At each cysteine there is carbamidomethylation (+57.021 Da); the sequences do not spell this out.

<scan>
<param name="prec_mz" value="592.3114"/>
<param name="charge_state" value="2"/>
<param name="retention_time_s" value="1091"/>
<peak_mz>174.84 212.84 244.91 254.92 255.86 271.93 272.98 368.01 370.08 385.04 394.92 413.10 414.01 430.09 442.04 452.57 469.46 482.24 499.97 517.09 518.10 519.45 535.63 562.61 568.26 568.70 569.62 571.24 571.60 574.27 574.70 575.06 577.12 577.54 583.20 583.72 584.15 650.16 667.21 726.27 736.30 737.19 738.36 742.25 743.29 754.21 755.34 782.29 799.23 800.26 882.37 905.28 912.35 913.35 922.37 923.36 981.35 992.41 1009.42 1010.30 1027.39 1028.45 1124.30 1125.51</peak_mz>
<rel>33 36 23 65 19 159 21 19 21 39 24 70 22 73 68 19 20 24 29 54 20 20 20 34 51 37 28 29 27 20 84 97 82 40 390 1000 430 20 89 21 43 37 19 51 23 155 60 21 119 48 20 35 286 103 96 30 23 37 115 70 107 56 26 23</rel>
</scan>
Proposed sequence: RDIGPQSPASR (prob. 0.99)
Monoisotopic mass: 1182.6105 Da
Cleavages seen: 8 of 10
Neutral mass: 1182.608 Da
Fragment annotation: {"174.84": "y1", "244.91": "y2-NH3", "254.92": "b2-NH3", "271.93": "b2", "368.01": "b3-NH3", "385.04": "b3", "413.10": "y4-NH3", "430.09": "y4", "442.04": "b4", "517.09": "y5", "518.10": "y5 isotope", "583.72": "parent-H2O++", "584.15": "parent-NH3++", "650.16": "b6-NH3", "667.21": "b6", "726.27": "a7", "736.30": "b7-H2O", "742.25": "y7", "743.29": "y7 isotope", "754.21": "b7", "755.34": "b7 isotope", "782.29": "y8-NH3", "799.23": "y8", "800.26": "y8 isotope", "905.28": "b9-NH3", "912.35": "y9", "913.35": "y9 isotope", "922.37": "b9", "923.36": "b9 isotope", "981.35": "a10", "992.41": "b10-NH3", "1009.42": "b10", "1027.39": "y10", "1028.45": "y10 isotope"}

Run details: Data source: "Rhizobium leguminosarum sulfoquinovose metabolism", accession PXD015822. The analysed material came from Rhizobium cf. leguminosarum. Experimental condition: material: whole cell lysate; treatment: sulfoquinovose. Protein cleavage by trypsin. The mass spectrometer used was LTQ Orbitrap Elite, with CID as the fragmentation method. Low-resolution MS/MS; allow 0.5 m/z on fragment masses.